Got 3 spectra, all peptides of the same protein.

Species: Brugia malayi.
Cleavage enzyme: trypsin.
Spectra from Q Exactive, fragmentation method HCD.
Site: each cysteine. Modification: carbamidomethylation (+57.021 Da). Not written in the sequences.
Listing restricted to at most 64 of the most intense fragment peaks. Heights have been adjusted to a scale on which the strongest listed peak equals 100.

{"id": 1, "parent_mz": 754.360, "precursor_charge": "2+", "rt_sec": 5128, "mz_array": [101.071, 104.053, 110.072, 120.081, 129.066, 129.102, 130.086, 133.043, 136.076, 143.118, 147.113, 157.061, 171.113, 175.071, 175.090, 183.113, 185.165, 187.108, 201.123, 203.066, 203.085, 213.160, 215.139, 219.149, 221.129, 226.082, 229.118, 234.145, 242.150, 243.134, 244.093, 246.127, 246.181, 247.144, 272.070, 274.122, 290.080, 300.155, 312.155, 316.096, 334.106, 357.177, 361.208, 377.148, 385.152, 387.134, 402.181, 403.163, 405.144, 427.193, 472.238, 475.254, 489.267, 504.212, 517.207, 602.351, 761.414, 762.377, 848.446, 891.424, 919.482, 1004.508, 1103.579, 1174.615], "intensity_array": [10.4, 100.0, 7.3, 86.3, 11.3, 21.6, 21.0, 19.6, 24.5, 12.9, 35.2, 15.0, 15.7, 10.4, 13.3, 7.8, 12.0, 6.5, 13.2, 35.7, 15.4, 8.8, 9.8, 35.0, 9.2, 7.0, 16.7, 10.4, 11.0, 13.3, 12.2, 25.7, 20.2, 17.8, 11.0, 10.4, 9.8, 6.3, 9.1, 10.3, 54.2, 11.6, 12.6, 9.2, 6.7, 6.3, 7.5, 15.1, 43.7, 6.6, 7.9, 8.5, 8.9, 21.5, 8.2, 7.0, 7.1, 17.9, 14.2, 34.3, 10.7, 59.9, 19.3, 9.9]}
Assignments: y1 = 147.11, y2 = 246.18, y3 = 361.21, y4 = 489.27, y5 = 602.35, y6 = 762.38, y7 = 891.42, y8 = 1004.51, y9 = 1103.58, y10 = 1174.62, b2 = 203.07, b3 = 334.11, b4 = 405.14, b5 = 504.21, y1-H2O = 129.10, y1-NH3 = 130.09, y4-NH3 = 472.24, b3-H2O = 316.10, b4-H2O = 387.13, a2 = 175.07, a4 = 377.15, internal AV-CO = 143.12, internal AV = 171.11, internal MA-CO = 175.09, internal VL-CO = 185.17, internal MA = 203.09, internal VL = 213.16, internal LE-CO = 215.14, internal LQ = 242.15, internal LE = 243.13, internal QD = 244.09, internal CL-CO = 246.13, internal EC-H2O = 272.07, internal CL = 274.12, internal EC = 290.08, internal LQD = 357.18, internal LEC-H2O = 385.15, internal CLQ = 402.18, internal LEC = 403.16, internal CLQD = 517.21, imm. Q = 101.07, imm. M = 104.05, imm. C(cam) = 133.04
First choice: SDMAVLECLQDVK (high, 99%)

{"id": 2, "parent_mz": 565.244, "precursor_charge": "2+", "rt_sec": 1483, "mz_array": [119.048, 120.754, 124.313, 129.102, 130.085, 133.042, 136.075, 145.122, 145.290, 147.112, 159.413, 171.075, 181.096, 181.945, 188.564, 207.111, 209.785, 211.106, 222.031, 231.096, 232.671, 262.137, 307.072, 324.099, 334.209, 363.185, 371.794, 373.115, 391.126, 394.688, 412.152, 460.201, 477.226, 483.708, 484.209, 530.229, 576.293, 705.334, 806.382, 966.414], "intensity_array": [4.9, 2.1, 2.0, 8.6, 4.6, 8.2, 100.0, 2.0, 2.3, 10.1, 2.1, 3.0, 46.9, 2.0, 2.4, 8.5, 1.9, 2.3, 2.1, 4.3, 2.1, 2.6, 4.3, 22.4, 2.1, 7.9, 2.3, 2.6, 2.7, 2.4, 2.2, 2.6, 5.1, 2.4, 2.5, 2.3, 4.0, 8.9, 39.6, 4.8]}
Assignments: y1 = 147.11, y2 = 262.14, y3 = 363.19, y4 = 477.23, y5 = 576.29, y6 = 705.33, y7 = 806.38, y8 = 966.41, y8^2+ = 483.71, b2 = 324.10, y1-H2O = 129.10, y1-NH3 = 130.09, y4-NH3 = 460.20, y7-H2O^2+ = 394.69, internal TE = 231.10, internal CTE-H2O = 373.12, internal CTE = 391.13, imm. C(cam) = 133.04, imm. Y = 136.08, y8^2+ M+1 = 484.21
First choice: YCTEVNTDK (high, 99%)

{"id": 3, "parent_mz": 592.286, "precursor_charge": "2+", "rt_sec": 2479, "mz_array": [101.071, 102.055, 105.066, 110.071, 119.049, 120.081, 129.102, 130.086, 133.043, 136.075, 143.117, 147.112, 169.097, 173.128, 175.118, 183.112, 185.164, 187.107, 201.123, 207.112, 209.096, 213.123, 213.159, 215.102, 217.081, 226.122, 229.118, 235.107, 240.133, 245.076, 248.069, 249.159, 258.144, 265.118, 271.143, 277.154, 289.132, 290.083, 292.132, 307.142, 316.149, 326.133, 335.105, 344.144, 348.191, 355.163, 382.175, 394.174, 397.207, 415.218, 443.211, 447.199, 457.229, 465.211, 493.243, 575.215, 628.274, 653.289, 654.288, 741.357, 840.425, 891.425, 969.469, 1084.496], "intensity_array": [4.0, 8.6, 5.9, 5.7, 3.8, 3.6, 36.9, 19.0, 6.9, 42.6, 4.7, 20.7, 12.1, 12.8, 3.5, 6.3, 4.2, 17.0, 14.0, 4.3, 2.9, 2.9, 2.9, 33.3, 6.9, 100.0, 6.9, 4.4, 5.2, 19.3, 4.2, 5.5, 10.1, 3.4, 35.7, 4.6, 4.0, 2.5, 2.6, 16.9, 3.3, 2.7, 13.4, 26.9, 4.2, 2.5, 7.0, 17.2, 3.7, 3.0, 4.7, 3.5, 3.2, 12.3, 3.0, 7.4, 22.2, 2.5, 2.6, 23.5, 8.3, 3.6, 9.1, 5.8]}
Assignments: y1 = 147.11, y2 = 307.14, y3 = 394.17, y4 = 465.21, y5 = 628.27, y6 = 741.36, y7 = 840.43, y8 = 969.47, y9 = 1084.50, b2 = 215.10, b3 = 344.14, b4 = 443.21, y1-H2O = 129.10, y1-NH3 = 130.09, y2-H2O = 289.13, y4-H2O = 447.20, b3-H2O = 326.13, a2 = 187.11, a3 = 316.15, a4 = 415.22, internal VL-CO = 185.16, internal EV-CO = 201.12, internal YA-CO = 207.11, internal VL = 213.16, internal DE-CO = 217.08, internal EV = 229.12, internal YA = 235.11, internal DE = 245.08, internal SC = 248.07, internal LY-CO = 249.16, internal LY = 277.15, internal LYA = 348.19, internal DEVL = 457.23, imm. E = 102.06, imm. C(cam) = 133.04, imm. Y = 136.08
First choice: VDEVLYASCK (high, 99%)

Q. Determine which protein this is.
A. Bm3368, isoform a (Bm3368, A0A0J9XWM0).

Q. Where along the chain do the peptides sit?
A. SDMAVLECLQDVK (105-117), VDEVLYASCK (488-497), YCTEVNTDK (760-768).

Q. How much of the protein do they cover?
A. Sequence coverage is 3% (32 of 1195 residues).